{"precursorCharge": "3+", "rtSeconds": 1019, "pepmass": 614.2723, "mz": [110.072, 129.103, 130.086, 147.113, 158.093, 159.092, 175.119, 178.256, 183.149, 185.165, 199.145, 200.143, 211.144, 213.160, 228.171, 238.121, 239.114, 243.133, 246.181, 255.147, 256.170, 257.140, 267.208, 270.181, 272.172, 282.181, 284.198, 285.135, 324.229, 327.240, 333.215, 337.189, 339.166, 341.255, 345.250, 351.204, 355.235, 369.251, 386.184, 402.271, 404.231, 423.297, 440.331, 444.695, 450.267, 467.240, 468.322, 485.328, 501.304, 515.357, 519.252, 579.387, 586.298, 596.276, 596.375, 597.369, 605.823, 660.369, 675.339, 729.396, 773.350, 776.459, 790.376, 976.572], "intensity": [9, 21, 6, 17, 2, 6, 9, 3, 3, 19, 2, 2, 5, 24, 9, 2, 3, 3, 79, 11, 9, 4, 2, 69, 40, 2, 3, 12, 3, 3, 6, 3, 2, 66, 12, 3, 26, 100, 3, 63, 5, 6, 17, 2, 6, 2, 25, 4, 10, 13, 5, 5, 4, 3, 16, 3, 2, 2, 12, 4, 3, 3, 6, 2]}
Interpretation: WIHTHDNM[Oxidation]DGVDQTR
How sure: 90%
Other candidates: none found
Chemical formula: C76H113N25O27S; Calculated mass: 1839.7958 Da; Precursor mass error: -0.4 ppm; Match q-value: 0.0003
Peak annotations:
* 175.119 = y1
* 404.231 = y3
* 519.252 = y4
* 675.339 = b5
* 790.376 = b6
* 158.093 = y1-NH3
* 773.350 = y7-NH3
* 272.172 = a2
* 110.072 = imm(H)
* 159.092 = imm(W)

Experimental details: The sample was sourced from Moorella thermoacetica ATCC 39073. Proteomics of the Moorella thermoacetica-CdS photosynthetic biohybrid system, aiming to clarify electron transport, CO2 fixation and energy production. The sample: strain: ATCC 39073. For digestion, trypsin was used. Setup: Orbitrap Fusion Lumos, HCD.